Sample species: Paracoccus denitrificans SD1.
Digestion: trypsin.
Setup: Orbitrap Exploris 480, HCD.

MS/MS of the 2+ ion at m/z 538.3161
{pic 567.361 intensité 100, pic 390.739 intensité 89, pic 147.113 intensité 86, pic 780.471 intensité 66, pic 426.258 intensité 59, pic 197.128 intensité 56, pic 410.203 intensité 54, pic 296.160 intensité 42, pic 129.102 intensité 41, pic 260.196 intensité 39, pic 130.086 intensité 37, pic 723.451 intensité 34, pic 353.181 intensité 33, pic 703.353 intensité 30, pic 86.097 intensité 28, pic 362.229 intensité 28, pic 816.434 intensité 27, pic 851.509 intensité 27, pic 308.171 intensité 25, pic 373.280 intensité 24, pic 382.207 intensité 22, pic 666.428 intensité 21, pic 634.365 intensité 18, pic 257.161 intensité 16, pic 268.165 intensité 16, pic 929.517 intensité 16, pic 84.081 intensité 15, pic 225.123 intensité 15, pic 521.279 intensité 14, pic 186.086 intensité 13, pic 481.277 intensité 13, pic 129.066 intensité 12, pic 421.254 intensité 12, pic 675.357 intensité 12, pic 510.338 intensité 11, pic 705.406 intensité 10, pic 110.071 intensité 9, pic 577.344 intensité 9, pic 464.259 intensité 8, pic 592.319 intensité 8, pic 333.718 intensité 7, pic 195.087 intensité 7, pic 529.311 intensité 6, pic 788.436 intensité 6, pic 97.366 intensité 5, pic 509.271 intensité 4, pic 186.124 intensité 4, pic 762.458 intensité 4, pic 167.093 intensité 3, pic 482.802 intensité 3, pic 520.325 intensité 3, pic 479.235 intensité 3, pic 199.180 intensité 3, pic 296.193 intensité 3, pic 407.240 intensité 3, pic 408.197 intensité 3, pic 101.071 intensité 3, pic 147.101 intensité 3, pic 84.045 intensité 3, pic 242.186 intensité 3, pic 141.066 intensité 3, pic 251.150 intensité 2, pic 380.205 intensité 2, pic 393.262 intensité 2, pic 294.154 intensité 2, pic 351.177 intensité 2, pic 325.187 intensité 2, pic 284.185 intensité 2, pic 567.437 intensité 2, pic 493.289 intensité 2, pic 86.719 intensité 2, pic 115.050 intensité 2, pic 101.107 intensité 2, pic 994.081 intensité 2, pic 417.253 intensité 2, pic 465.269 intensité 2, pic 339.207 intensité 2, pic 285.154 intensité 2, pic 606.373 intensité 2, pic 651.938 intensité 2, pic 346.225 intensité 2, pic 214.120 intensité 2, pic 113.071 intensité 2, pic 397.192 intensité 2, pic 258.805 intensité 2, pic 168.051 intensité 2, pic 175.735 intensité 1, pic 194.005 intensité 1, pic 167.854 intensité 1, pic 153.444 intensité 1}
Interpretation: [-17.0265]-QLAGGVGHLLK
Conf.: firm
Monoisotopic mass: 1074.6186 Da; Explained intensity: 89%; Backbone bonds with an ion: 10 of 10; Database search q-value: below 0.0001; Protein match: Dihydrolipoyl dehydrogenase (Pden_0611, A1AZM9); Organism: Paracoccus denitrificans
Explained peaks: {"84.045": "a1", "84.081": "Imm-K-NH3", "86.097": "Imm-L/I", "101.071": "Imm-Q", "101.107": "Imm-K", "110.071": "Imm-H", "115.050": "GG internal", "129.066": "AG internal", "129.102": "y1-H2O", "130.086": "y1-NH3", "147.113": "y1", "167.093": "GH-CO internal", "186.086": "AGG internal", "195.087": "GH internal", "197.128": "a2", "214.120": "GGV internal", "225.123": "b2", "242.186": "y2-H2O", "251.150": "HL internal", "260.196": "y2", "268.165": "a3", "284.185": "y5++", "285.154": "AGGV internal", "294.154": "VGH internal", "296.160": "b3", "308.171": "GHL internal", "325.187": "a4", "333.718": "y6++", "351.177": "GVGH internal", "353.181": "b4", "362.229": "y7++", "373.280": "y3", "382.207": "a5", "390.739": "y8++", "407.240": "VGHL internal", "410.203": "b5", "421.254": "GHLL internal", "426.258": "y9++", "481.277": "a6", "482.802": "y10++", "509.271": "b6", "510.338": "y4", "529.311": "p-H2O++", "567.361": "y5", "666.428": "y6", "675.357": "a8", "703.353": "b8", "723.451": "y7", "780.471": "y8", "788.436": "a9", "816.434": "b9", "851.509": "y9", "929.517": "b10"}